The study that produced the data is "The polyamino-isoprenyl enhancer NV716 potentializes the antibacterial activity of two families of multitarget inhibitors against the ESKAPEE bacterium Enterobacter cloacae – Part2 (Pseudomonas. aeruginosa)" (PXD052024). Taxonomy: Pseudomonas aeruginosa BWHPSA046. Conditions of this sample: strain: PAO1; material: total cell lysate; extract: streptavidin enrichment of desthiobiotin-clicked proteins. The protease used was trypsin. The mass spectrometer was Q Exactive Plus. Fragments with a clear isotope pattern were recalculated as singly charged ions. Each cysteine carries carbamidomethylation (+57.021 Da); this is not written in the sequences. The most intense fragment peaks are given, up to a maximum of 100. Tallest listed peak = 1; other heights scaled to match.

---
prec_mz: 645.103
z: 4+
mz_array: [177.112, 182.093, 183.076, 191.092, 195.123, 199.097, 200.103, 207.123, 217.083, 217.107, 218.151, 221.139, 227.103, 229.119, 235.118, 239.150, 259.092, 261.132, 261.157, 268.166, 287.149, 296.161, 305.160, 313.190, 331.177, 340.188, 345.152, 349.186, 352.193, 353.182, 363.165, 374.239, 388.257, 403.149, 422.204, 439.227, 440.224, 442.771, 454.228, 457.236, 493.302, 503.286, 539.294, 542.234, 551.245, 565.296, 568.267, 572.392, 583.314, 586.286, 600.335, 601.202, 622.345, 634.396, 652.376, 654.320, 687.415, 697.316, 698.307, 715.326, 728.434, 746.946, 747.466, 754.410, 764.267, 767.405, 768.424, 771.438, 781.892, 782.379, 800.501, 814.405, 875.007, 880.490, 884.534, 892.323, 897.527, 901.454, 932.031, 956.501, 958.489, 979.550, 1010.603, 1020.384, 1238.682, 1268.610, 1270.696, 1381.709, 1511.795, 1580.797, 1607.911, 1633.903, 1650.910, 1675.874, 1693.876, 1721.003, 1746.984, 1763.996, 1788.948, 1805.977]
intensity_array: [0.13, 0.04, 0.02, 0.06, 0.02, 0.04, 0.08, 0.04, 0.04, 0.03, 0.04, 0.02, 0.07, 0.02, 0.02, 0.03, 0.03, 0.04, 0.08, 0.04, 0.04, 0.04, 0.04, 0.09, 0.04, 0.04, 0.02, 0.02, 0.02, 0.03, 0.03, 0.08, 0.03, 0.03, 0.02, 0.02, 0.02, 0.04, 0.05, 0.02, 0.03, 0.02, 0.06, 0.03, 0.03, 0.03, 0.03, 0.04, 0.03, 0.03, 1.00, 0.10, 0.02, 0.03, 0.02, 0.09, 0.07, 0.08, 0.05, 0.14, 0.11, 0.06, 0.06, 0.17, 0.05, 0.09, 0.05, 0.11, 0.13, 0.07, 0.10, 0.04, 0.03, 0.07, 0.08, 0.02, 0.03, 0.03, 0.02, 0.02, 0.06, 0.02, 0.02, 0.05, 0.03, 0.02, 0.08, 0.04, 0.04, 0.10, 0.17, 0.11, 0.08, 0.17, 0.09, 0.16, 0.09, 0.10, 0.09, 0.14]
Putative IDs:
#1 QAIGSEEVIDVRPADLIK(carb)PELNK, strong
Modifications: carbamylation on K18; Elemental formula: C112H189N31O38; Matched intensity: 56%; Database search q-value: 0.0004; Precursor neutral mass: 2576.383 Da
Fragment annotation: 182.09 -> b2-18 | 183.08 -> b2-17 | 200.10 -> b2 | 217.08 -> int SE | 227.10 -> int PE | 229.12 -> int EV | 259.09 -> int EE | 261.16 -> y2 | 296.16 -> b3-17 | 313.19 -> b3 | 340.19 -> int PEL | 352.19 -> b4-18 | 353.18 -> b4-17 | 374.24 -> y3 | 403.15 -> int GSEE | 439.23 -> b5-18 | 440.22 -> int RPAD | 442.77 -> y7^2+ | 454.23 -> int PELN | 457.24 -> b5 | 503.29 -> y4 | 568.27 -> b6-18 | 583.31 -> y5-17 | 586.29 -> b6 | 600.34 -> y5 | 697.32 -> b7-18 | 698.31 -> b7-17 | 715.33 -> b7 | 754.41 -> y6-17 | 771.44 -> y6 | 781.89 -> b15-18^2+ | 782.38 -> b15-17^2+ | 814.41 -> b8 | 884.53 -> y7 | 932.03 -> y16^2+ | 1580.80 -> b15 | 1633.90 -> y14-17 | 1650.91 -> y14 | 1675.87 -> b16-18 | 1693.88 -> b16 | 1746.98 -> y15-17 | 1764.00 -> y15 | 1788.95 -> b17-18